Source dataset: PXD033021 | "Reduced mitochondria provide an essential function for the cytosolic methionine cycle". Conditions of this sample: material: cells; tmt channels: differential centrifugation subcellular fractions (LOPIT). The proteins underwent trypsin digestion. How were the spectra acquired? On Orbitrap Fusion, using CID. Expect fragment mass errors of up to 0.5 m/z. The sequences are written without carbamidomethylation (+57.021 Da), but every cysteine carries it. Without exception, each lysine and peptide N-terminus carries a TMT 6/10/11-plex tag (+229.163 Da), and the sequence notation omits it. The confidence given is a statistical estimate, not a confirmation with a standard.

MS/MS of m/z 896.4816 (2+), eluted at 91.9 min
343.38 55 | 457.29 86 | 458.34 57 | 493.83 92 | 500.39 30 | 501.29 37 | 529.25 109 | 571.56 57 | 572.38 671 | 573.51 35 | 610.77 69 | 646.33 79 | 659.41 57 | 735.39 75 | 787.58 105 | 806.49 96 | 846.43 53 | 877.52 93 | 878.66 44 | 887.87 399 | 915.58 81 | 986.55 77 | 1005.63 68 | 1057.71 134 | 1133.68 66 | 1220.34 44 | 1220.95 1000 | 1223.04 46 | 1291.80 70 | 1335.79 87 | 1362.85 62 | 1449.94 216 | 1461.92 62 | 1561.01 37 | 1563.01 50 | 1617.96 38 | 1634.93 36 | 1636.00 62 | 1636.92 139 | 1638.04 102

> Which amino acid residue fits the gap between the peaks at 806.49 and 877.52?
The gap amounts to 71.03; the matching residue is alanine (A) at residue mass 71.04.

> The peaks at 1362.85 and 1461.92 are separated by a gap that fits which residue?
Gap 99.07: valine (V), residue mass 99.07.

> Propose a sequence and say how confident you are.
{"LNDSQQAAYAAVVGR": "99%"}

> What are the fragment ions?
343.38 b1, 457.29 b2, 501.29 y5, 572.38 y6 or b3, 659.41 b4, 735.39 y7, 787.58 b5, 806.49 y8, 877.52 y9, 878.66 y9 iso1, 887.87 parent-18(2+), 915.58 b6, 986.55 b7, 1005.63 y10, 1057.71 b8, 1133.68 y11, 1220.95 y12, 1291.80 b10, 1335.79 y13, 1362.85 b11, 1449.94 y14, 1461.92 b12, 1561.01 b13, 1617.96 b14